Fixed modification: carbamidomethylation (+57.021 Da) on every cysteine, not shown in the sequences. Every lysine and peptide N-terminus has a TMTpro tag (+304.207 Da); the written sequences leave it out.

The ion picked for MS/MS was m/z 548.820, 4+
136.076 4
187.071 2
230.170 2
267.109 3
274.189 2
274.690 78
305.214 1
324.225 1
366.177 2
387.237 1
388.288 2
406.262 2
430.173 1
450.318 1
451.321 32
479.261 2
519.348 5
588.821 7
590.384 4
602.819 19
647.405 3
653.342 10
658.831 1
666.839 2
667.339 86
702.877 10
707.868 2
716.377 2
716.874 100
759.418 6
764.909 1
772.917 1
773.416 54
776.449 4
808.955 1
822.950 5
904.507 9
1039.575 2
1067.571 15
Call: TLAGEQYHEVLVPK [high, 99%]
PTMs: only the fixed ones
Formula: C88[13C]14H164N20[15N]4O28
Calculated mass: 2191.2498 Da
Share of listed intensity explained: 90%
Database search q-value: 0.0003
Protein match: Tenascin-R (Tnr, Q8BYI9)
Protein positions: 630-643
Organism: Mus musculus
Neutral mass: 2191.251 Da
Peptide ends: one end was not made by the enzyme
Stretches of unproven order: none
Marked peaks:
136.076 4 immonium Y
187.071 2 int GE
230.170 2 n/a
267.109 3 int HE
274.189 2 n/a
274.690 78 y2^2
305.214 1 intact tag
324.225 1 y3^2
366.177 2 int HEV
387.237 1 n/a
388.288 2 n/a
406.262 2 b1
430.173 1 int YHE
450.318 1 n/a
451.321 32 y1
479.261 2 int HEVL
519.348 5 b2
588.821 7 n/a
590.384 4 b3
602.819 19 b8^2
647.405 3 b4
653.342 10 n/a
658.831 1 b9-NH3^2
666.839 2 n/a
667.339 86 b9^2
702.877 10 n/a
707.868 2 b10-H2O^2
716.377 2 n/a
716.874 100 b10^2
759.418 6 n/a
764.909 1 b11-NH3^2
772.917 1 n/a
773.416 54 b11^2
776.449 4 b5
808.955 1 n/a
822.950 5 b12^2
904.507 9 b6
1039.575 2 a7
1067.571 15 b7

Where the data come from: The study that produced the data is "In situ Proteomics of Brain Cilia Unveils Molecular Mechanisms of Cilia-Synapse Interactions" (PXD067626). Sample species: Mus musculus. Recorded for this sample: extract: streptavidin-enriched biotinylated proteins; fraction: fraction 5. Enzyme used for proteolysis: trypsin. Fragmentation | HCD.